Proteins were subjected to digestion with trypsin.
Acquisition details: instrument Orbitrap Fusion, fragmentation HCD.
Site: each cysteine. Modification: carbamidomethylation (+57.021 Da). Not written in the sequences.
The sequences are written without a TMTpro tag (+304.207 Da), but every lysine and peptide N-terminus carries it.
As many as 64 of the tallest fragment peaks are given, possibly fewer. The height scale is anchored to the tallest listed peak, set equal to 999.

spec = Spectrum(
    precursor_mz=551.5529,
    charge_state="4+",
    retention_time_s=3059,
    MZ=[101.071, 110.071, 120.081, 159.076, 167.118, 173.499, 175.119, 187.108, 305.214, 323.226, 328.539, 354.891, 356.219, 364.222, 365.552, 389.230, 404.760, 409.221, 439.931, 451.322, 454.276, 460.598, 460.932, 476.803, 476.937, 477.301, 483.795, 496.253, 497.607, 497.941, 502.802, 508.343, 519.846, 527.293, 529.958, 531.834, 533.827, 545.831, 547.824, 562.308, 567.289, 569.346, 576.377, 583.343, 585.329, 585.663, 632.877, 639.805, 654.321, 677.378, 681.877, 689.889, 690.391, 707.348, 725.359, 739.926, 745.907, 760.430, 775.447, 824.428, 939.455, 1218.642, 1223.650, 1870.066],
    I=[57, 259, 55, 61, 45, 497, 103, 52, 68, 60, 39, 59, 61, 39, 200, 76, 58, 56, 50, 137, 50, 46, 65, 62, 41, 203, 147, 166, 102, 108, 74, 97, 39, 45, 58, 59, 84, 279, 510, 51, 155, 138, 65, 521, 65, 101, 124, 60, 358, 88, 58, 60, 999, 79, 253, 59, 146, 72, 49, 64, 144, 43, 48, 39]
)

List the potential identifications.
RPLHSAQAVDVASASSFR
Match confidence: 99%

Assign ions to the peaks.
101.071: immonium Q
110.071: immonium H
120.081: immonium F
159.076: SA internal
175.119: y1
305.214: cleaved tag
365.552: b7+++
389.230: b8+++
404.760: b4++
409.221: y3
460.598: b10+++
460.932: b10+++ iso1
483.795: b6++
496.253: y4
547.824: b7++
567.289: y5
583.343: b8++
632.877: b9++
654.321: y6
681.877: b10-NH3++
690.391: b10++
707.348: y7-H2O
725.359: y7
739.926: b11++
775.447: b12++
824.428: y8
939.455: y9

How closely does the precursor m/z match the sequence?
Against the calculated m/z of 551.5530, the error is -0.2 ppm.